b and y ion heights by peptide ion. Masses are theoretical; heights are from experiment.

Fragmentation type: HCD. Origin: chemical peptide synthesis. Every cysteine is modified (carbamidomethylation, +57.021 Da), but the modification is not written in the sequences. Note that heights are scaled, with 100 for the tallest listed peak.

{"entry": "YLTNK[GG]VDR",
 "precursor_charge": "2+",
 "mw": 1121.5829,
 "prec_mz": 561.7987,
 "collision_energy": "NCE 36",
 "mz_array": [175.119, 277.155, 290.146, 373.201, 389.214, 423.725, 492.245, 631.352, 745.395, 846.443, 959.527],
 "intensity_array": [22, 14, 9, 2, 14, 3, 1, 13, 25, 100, 15],
 "ann": ["y1", "b2", "y2", "y5^2", "y3", "y6^2", "b4", "y4", "y5", "y6", "y7"]}

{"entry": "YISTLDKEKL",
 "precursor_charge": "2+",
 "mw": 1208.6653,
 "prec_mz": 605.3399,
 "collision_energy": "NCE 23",
 "mz_array": [277.155, 467.266, 539.793, 632.361, 846.493, 933.525],
 "intensity_array": [33, 25, 17, 8, 8, 100],
 "ann": ["b2", "y8^2", "b9^2", "y5", "y7", "y8"]}

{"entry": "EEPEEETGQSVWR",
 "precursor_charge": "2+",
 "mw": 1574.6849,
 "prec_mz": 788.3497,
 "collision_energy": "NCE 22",
 "mz_array": [175.119, 259.092, 356.145, 361.198, 460.267, 485.188, 547.299, 614.230, 659.307, 675.357, 732.379, 743.273, 833.426, 844.321, 962.469, 1091.512, 1317.607],
 "intensity_array": [2, 4, 3, 6, 2, 4, 5, 2, 100, 1, 7, 2, 8, 1, 6, 4, 4],
 "ann": ["y1", "b2", "b3", "y2", "y3", "b4", "y4", "b5", "y11^2", "y5", "y6", "b6", "y7", "b7", "y8", "y9", "y11"]}

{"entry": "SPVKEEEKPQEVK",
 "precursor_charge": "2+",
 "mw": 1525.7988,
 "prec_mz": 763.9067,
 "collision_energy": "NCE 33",
 "mz_array": [147.113, 185.092, 246.181, 284.160, 375.224, 412.255, 541.298, 600.335, 622.330, 641.320, 670.341, 671.864, 690.854, 720.391, 728.430, 799.383, 857.473, 927.478, 986.515, 1115.558, 1152.589, 1243.653, 1281.632, 1342.721],
 "intensity_array": [16, 57, 32, 48, 18, 33, 25, 100, 80, 28, 24, 26, 57, 40, 34, 30, 24, 30, 49, 85, 10, 56, 12, 23],
 "ann": ["y1", "b2", "y2", "b3", "y3", "b4", "b5", "y5", "y10^2", "b11^2", "b6", "y11^2", "b12^2", "y12^2", "y6", "b7", "y7", "b8", "y8", "y9", "b10", "y10", "b11", "y11"]}

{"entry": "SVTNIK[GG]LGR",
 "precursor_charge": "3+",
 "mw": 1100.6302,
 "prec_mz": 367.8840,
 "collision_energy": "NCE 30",
 "mz_array": [175.119, 187.108, 232.140, 288.155, 294.185, 345.224, 350.727, 402.198, 407.748, 458.272, 515.282, 587.362, 700.446, 814.489],
 "intensity_array": [16, 30, 46, 3, 4, 100, 13, 2, 2, 2, 2, 68, 40, 10],
 "ann": ["y1", "b2", "y2", "b3", "y4^2", "y3", "y5^2", "b4", "y6^2", "y7^2", "b5", "y4", "y5", "y6"]}

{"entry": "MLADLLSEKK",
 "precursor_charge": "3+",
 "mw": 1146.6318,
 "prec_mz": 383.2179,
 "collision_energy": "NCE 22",
 "mz_array": [138.108, 147.113, 245.132, 246.145, 275.208, 302.687, 316.169, 359.229, 404.250, 416.742, 431.196, 452.261, 491.282, 508.803, 544.280, 604.366, 717.451, 832.477, 903.515],
 "intensity_array": [1, 3, 12, 4, 10, 2, 1, 13, 3, 10, 7, 100, 39, 90, 8, 15, 8, 10, 4],
 "ann": ["y2^2", "y1", "b2", "y4^2", "y2", "y5^2", "b3", "y6^2", "y3", "y7^2", "b4", "y8^2", "y4", "y9^2", "b5", "y5", "y6", "y7", "y8"]}

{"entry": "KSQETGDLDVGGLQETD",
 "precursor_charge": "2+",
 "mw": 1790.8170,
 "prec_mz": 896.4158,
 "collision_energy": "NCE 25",
 "mz_array": [134.045, 216.134, 235.092, 344.193, 364.135, 473.235, 492.194, 537.259, 565.770, 574.283, 594.281, 605.278, 650.823, 662.299, 714.852, 719.321, 746.332, 779.373, 818.389, 829.897, 859.416, 933.416, 974.443, 1046.500, 1073.511, 1130.532, 1187.554, 1218.548, 1300.638, 1319.596, 1428.697, 1557.739],
 "intensity_array": [12, 2, 38, 8, 25, 18, 43, 5, 5, 12, 18, 5, 20, 8, 25, 55, 25, 75, 22, 48, 40, 15, 50, 8, 100, 25, 27, 5, 52, 5, 25, 5],
 "ann": ["y1", "b2", "y2", "b3", "y3", "b4", "y4", "b10^2", "b11^2", "b5", "b12^2", "y5", "b13^2", "y6", "b14^2", "y7", "b7", "b15^2", "y8", "b16^2", "b8", "y9", "b9", "y10", "b10", "b11", "b12", "y12", "b13", "y13", "b14", "b15"]}

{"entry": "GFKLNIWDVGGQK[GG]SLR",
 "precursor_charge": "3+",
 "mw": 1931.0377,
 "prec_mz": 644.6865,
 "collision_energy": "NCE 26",
 "mz_array": [175.119, 205.097, 288.203, 333.192, 373.219, 375.235, 401.730, 430.241, 446.276, 479.775, 487.758, 537.289, 560.319, 565.803, 617.373, 630.328, 658.343, 673.403, 686.870, 743.892, 745.432, 779.412, 800.434, 802.453, 822.928, 859.482, 864.481, 958.543, 974.509, 1073.570, 1130.599, 1259.649],
 "intensity_array": [8, 4, 3, 3, 5, 16, 18, 38, 11, 36, 14, 13, 8, 3, 19, 22, 2, 35, 9, 14, 9, 4, 22, 26, 2, 100, 13, 21, 52, 43, 4, 4],
 "ann": ["y1", "b2", "y2", "b3", "y5^2", "y3", "y6^2", "y7^2", "b4", "y8^2", "b8^2", "y9^2", "b5", "b10^2", "y4", "y10^2", "b12^2", "b6", "y11^2", "y12^2", "y5", "b13^2", "y13^2", "y6", "b14^2", "b7", "y14^2", "y8", "b8", "y9", "b10", "y10"]}

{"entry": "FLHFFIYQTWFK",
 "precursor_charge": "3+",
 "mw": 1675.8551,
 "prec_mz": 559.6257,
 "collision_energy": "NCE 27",
 "mz_array": [147.113, 261.160, 294.181, 346.681, 398.219, 403.223, 436.719, 480.261, 484.755, 545.287, 581.308, 692.355, 708.859, 709.367, 805.440, 872.430, 968.503, 985.514, 1096.562],
 "intensity_array": [8, 1, 24, 7, 19, 2, 16, 17, 3, 22, 59, 100, 3, 61, 75, 58, 14, 4, 2],
 "ann": ["y1", "b2", "y2", "b5^2", "b3", "b6^2", "y6^2", "y3", "b7^2", "b4", "y4", "b5", "y10^2", "y5", "b6", "y6", "b7", "y7", "b8"]}

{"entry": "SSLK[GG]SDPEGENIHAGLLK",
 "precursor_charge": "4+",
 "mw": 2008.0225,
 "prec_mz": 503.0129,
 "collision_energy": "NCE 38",
 "mz_array": [147.113, 175.071, 187.144, 260.197, 265.650, 288.155, 319.703, 373.281, 376.245, 426.566, 430.302, 433.266, 497.788, 501.340, 526.298, 530.293, 590.820, 617.325, 638.398, 639.346, 732.352, 751.482, 865.525, 875.424, 994.568, 1051.589, 1180.632, 1277.685],
 "intensity_array": [84, 53, 5, 39, 3, 2, 23, 5, 7, 34, 40, 14, 7, 73, 40, 20, 18, 5, 100, 44, 19, 22, 30, 5, 6, 31, 18, 6],
 "ann": ["y1", "b2", "y3^2", "y2", "b4^2", "b3", "y6^2", "y3", "y7^2", "y12^3", "y4", "y8^2", "y9^2", "y5", "y10^2", "b4", "y11^2", "b5", "y6", "y12^2", "b6", "y7", "y8", "b16^2", "y9", "y10", "y11", "y12"]}

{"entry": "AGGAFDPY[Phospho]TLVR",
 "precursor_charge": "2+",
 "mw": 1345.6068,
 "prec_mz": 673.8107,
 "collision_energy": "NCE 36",
 "mz_array": [129.066, 175.119, 186.087, 257.124, 274.187, 387.271, 404.193, 414.704, 472.218, 488.319, 731.349, 828.402, 943.428, 1090.497],
 "intensity_array": [5, 12, 28, 13, 3, 3, 1, 27, 2, 3, 4, 100, 20, 9],
 "ann": ["b2", "y1", "b3", "b4", "y2", "y3", "b5", "y6^2", "y7^2", "y4", "y5", "y6", "y7", "y8"]}

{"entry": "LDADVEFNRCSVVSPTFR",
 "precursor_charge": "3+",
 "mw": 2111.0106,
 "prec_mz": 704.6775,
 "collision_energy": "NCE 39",
 "mz_array": [175.119, 229.118, 260.648, 300.155, 304.164, 322.187, 415.182, 423.235, 514.251, 520.288, 604.814, 607.320, 661.835, 706.388, 735.370, 799.891, 805.457, 849.425, 892.489, 906.939, 942.457, 999.971, 1052.519],
 "intensity_array": [60, 100, 6, 10, 2, 9, 23, 8, 3, 35, 6, 44, 11, 41, 44, 42, 12, 58, 18, 24, 36, 19, 21],
 "ann": ["y1", "b2", "y4^2", "b3", "y5^2", "y2", "b4", "y3", "b5", "y4", "y10^2", "y5", "y11^2", "y6", "y12^2", "y13^2", "y7", "y14^2", "y8", "y15^2", "y16^2", "y17^2", "y9"]}